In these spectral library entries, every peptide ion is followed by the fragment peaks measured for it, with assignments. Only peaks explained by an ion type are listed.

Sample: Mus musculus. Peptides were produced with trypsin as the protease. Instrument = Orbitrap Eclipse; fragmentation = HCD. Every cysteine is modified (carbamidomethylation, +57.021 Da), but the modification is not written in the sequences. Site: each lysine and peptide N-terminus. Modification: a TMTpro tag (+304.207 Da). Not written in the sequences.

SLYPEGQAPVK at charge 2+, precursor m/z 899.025
```
227.103(39) internal PE
284.125(32) internal PEG
305.215(111) whole tag
364.252(53) a1
392.247(420) b1
412.183(65) internal PEGQ
451.320(431) y1
477.336(134) a2
483.220(81) internal PEGQA
487.320(69) b2-18
505.331(556) b2
550.389(48) y2
580.273(21) internal PEGQAP
640.400(323) a3
647.442(999) y3
650.384(26) b3-18
668.395(908) b3
718.479(307) y4
829.510(31) y5-17
846.537(39) y5
866.495(35) a5
890.020(23) prec-18^2+
894.490(134) b5
903.559(169) y6
951.510(84) b6
1032.601(43) y7
1051.575(70) a7
1079.570(270) b7
1111.644(30) y8-18
1112.629(34) y8-17
1122.612(43) a8
1129.654(559) y8
1132.591(31) b8-18
1150.607(278) b8
1292.718(98) y9
1346.728(56) b10
1405.803(25) y10
```
Certainty: near certain

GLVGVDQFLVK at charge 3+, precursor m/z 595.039
```
120.081(355) imm. F
157.097(54) internal VG
215.103(39) internal VD
233.165(47) internal FL-28
244.093(226) internal DQ
261.160(27) internal FL
272.125(119) internal GVD
305.215(57) whole tag
343.162(22) internal VDQ
362.236(61) b1
371.193(32) internal VGVD
391.162(29) internal DQF
400.183(31) internal GVDQ
447.326(61) a2
451.321(860) y1
475.321(350) b2
546.394(46) a3
550.389(896) y2
574.389(562) b3
631.411(999) b4
663.474(399) y3
702.484(77) a5
730.480(492) b5
810.542(126) y4
845.506(450) b6
945.570(58) a7
973.565(488) b7
1092.638(30) a8
1120.634(94) b8
```
Certainty: near certain